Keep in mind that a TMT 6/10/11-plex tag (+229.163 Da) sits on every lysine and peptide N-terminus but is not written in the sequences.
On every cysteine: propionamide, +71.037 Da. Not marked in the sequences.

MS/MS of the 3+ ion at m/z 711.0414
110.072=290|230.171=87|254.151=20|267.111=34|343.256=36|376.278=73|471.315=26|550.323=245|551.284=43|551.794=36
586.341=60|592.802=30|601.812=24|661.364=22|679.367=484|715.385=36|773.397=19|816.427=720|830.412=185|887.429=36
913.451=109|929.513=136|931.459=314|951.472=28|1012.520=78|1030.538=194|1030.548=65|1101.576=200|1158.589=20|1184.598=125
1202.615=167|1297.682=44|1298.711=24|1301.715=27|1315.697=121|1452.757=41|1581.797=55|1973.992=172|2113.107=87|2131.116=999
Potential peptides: {"LQDEDTVATLHECK": "confident"}
Mods: only the fixed ones; Molecular formula: C85[13C]8H153N21[15N]2O31S; Monoisotopic mass: 2130.1033 Da; Error: -0.4 ppm; Share of listed intensity explained: 89%; Cleavages seen: 13 of 13; Protein match: 2',3'-cyclic-nucleotide 3'-phosphodiesterase (Cnp, P16330); Position in protein: 37-50; Organism: Mus musculus; Neutral mass: 2130.102 Da; Termini: one end was not made by the enzyme; Order not fixed by the main ion series: none
Peak identities: imm H 110.072; whole tag 230.171; internal-HE 267.111; b1+ 343.256; y1+ 376.278; b2+ 471.315; y2+ 550.323; b3+ 586.341; y3-H2O+ 661.364; y3+ 679.367; b4+ 715.385; y11++ 773.397; y4+ 816.427; b5+ 830.412; b6-H2O+ 913.451; y5+ 929.513; b6+ 931.459; b7-H2O+ 1012.520; b7+ 1030.538; b8+ 1101.576; b9-H2O+ 1184.598; b9+ 1202.615; b10-H2O+ 1297.682; y9+ 1301.715; b10+ 1315.697; b11+ 1452.757; b12+ 1581.797; precursor+ 2131.116

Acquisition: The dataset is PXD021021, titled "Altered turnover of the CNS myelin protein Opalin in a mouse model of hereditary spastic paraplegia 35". Origin (species): Mus musculus. Sample details: material: brain myelin; mixed conditions: wild type and FA2H knockout at 6, 13 and 17 months. The enzyme used for digestion was trypsin. These spectra were measured on LTQ Orbitrap Velos. Peaks come from MaxQuant's processed lists, in which most multiply charged fragments are given as 1+.